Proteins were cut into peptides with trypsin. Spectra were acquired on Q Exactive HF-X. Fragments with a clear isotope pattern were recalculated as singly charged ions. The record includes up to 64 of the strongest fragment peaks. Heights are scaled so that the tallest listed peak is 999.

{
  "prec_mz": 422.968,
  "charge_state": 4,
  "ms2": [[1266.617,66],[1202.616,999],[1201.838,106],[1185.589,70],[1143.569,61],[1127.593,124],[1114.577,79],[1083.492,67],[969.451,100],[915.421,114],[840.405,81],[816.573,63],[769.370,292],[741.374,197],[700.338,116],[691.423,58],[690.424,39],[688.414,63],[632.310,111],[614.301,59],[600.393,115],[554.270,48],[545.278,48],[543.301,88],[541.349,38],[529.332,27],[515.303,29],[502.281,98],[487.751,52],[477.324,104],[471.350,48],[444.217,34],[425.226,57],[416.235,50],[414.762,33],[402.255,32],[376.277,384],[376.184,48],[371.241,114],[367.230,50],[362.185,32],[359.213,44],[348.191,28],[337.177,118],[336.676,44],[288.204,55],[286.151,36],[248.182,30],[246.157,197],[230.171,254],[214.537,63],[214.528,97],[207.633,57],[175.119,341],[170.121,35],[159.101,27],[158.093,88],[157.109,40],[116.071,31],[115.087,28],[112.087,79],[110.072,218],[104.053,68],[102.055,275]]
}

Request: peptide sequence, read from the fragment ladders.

Precursor (4+) at m/z 422.968: neutral mass 1687.843 Da.

b ladder (N-terminus first), start = proton (1.007):
b1 359.213: +358.206 = E with the terminal +229.16
b2 416.235: +57.022 = G
b3 545.278: +129.043 = E
b4 632.310: +87.032 = S
b5 769.370: +137.060 = H
b6 840.405: +71.035 = A
b7 969.451: +129.046 = E
b8 1083.492: +114.041 = N
Difference between MH+ less water and the last b ion: 587.35 = a gap (residues unknown)

From these steps alone: (+229.16)-EGESHAEN{587.35}.

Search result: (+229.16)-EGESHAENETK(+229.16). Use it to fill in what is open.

ETK(+229.16) accounts for the 587.35 gap (calc. 587.348).
Peptide mass: 1687.842 Da (calculated).

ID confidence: high
Assignments: 376.28 [y1], 769.37 [b5], 102.06 [immonium E], 230.17 [cleaved tag], 110.07 [immonium H], 741.37 [a5], 632.31 [b4], 477.32 [y2], 969.45 [b7], 840.41 [b6], 1083.49 [b8], 614.30 [b4-18], 425.23 [y5(2+)], 416.24 [b2], 545.28 [b3], 376.18 [b5-18(2+)], 359.21 [b1], 444.22 [y10(3+)]